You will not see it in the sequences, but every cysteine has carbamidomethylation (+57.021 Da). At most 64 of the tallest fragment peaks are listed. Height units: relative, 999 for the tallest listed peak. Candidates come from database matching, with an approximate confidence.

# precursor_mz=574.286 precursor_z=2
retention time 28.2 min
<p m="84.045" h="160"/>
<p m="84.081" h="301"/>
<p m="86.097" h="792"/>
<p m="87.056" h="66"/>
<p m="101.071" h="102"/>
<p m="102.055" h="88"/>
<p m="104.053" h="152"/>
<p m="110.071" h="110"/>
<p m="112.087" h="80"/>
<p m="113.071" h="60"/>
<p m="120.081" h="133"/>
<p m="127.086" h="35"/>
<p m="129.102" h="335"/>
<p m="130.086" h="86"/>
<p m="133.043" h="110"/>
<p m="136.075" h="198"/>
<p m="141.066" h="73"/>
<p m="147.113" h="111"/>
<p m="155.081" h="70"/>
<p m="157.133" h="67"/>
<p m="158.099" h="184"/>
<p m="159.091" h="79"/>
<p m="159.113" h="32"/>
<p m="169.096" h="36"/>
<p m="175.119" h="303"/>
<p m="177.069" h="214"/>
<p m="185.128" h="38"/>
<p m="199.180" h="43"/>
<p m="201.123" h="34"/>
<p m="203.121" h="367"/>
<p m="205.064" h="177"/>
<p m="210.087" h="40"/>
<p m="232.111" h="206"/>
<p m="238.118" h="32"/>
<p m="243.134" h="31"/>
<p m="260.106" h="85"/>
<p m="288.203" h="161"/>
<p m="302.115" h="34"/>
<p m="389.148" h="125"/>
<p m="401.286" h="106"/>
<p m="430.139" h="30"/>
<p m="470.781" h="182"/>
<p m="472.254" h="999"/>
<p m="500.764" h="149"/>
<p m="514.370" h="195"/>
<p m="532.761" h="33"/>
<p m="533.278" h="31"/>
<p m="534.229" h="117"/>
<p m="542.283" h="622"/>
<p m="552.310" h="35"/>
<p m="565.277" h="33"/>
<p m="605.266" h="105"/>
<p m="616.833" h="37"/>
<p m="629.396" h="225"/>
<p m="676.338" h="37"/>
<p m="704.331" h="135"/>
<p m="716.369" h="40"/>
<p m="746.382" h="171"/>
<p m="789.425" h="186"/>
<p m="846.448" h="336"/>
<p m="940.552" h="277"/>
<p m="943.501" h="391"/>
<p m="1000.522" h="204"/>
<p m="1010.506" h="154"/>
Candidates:
* M[Oxidation]GPGCDLLLR, probability 0.99
Modifications: oxidation on M1 | Elemental formula: C47H82N14O15S2 | Calculated mass: 1146.5526 Da | Share of listed intensity explained: 57% | Protein's organism: Homo sapiens | Observed mass: 1146.557 Da
Ions assigned:
<p m="84.045" h="160"/> = unknown
<p m="84.081" h="301"/> = unknown
<p m="86.097" h="792"/> = imm. L/I
<p m="87.056" h="66"/> = unknown
<p m="101.071" h="102"/> = unknown
<p m="102.055" h="88"/> = unknown
<p m="104.053" h="152"/> = imm. M
<p m="110.071" h="110"/> = unknown
<p m="112.087" h="80"/> = imm. R-NH3
<p m="113.071" h="60"/> = unknown
<p m="120.081" h="133"/> = unknown
<p m="127.086" h="35"/> = GP-CO internal
<p m="129.102" h="335"/> = unknown
<p m="130.086" h="86"/> = unknown
<p m="133.043" h="110"/> = imm. C(cam)
<p m="136.075" h="198"/> = unknown
<p m="141.066" h="73"/> = b(2)-CH4SO
<p m="147.113" h="111"/> = unknown
<p m="155.081" h="70"/> = GP internal
<p m="157.133" h="67"/> = unknown
<p m="158.099" h="184"/> = unknown
<p m="159.091" h="79"/> = unknown
<p m="159.113" h="32"/> = unknown
<p m="169.096" h="36"/> = unknown
<p m="175.119" h="303"/> = y(1)
<p m="177.069" h="214"/> = a(2)
<p m="185.128" h="38"/> = unknown
<p m="199.180" h="43"/> = unknown
<p m="201.123" h="34"/> = unknown
<p m="203.121" h="367"/> = unknown
<p m="205.064" h="177"/> = b(2)
<p m="210.087" h="40"/> = unknown
<p m="232.111" h="206"/> = unknown
<p m="238.118" h="32"/> = b(3)-CH4SO
<p m="243.134" h="31"/> = unknown
<p m="260.106" h="85"/> = unknown
<p m="288.203" h="161"/> = y(2)
<p m="302.115" h="34"/> = b(3)
<p m="389.148" h="125"/> = CDL internal
<p m="401.286" h="106"/> = y(3)
<p m="430.139" h="30"/> = PGCD internal
<p m="470.781" h="182"/> = unknown
<p m="472.254" h="999"/> = y(8)(2+)
<p m="500.764" h="149"/> = y(9)(2+)
<p m="514.370" h="195"/> = y(4)
<p m="532.761" h="33"/> = unknown
<p m="533.278" h="31"/> = unknown
<p m="534.229" h="117"/> = unknown
<p m="542.283" h="622"/> = parent-CH4SO(2+)
<p m="552.310" h="35"/> = unknown
<p m="565.277" h="33"/> = parent-H2O(2+)
<p m="605.266" h="105"/> = unknown
<p m="616.833" h="37"/> = unknown
<p m="629.396" h="225"/> = y(5)
<p m="676.338" h="37"/> = unknown
<p m="704.331" h="135"/> = unknown
<p m="716.369" h="40"/> = unknown
<p m="746.382" h="171"/> = unknown
<p m="789.425" h="186"/> = y(6)
<p m="846.448" h="336"/> = y(7)
<p m="940.552" h="277"/> = unknown
<p m="943.501" h="391"/> = y(8)
<p m="1000.522" h="204"/> = y(9)
<p m="1010.506" h="154"/> = unknown

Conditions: Source species: Homo sapiens. Sample details: strain: HEK293T; material: cells. The enzyme used for digestion was trypsin. These are HCD spectra.